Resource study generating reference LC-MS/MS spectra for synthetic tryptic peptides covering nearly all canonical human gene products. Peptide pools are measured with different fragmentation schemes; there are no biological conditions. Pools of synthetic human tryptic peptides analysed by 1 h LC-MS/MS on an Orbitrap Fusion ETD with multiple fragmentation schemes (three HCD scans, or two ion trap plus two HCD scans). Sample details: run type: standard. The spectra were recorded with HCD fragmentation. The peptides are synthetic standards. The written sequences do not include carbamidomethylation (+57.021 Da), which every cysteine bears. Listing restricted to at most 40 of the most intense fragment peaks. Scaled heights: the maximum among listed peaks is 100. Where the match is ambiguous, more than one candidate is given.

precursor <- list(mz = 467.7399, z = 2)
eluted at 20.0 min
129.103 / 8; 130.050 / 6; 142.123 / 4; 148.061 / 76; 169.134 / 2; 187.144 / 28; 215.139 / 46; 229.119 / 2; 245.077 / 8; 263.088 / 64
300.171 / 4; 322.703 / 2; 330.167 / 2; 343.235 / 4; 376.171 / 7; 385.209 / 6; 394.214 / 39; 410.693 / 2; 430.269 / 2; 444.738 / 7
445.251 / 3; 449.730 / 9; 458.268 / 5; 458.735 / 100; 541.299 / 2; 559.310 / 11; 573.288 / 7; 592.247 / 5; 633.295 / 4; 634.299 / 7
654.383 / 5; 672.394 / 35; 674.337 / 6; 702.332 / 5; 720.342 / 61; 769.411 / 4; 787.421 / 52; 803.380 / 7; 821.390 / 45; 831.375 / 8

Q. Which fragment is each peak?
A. 148.06 (y1+ +E) | 263.09 (y2+ +D) | 376.17 (y3+ +L) | 592.25 (y5+ +SE) | 720.34 (y6+ +K) | 821.39 (y7+ +T) | 215.14 (b2+ +LT) | 343.24 (b3+ +K) | 430.27 (b4+ +S) | 559.31 (b5+ +E) | 672.39 (b6+ +L) | 787.42 (b7+ +D) | 394.21 (b7++) | 130.05 (y1-H2O+) | 245.08 (y2-H2O+) | 702.33 (y6-H2O+) | 803.38 (y7-H2O+) | 541.30 (b5-H2O+) | 654.38 (b6-H2O+) | 769.41 (b7-H2O+) | 385.21 (b7-H2O++) | 187.14 (a2+) | 458.74 (precursor-H2O++) | 229.12 (int. LD) | 330.17 (int. SEL)

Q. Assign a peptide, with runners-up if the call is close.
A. LTKSELDE
Confidence: 99%
Close rivals: -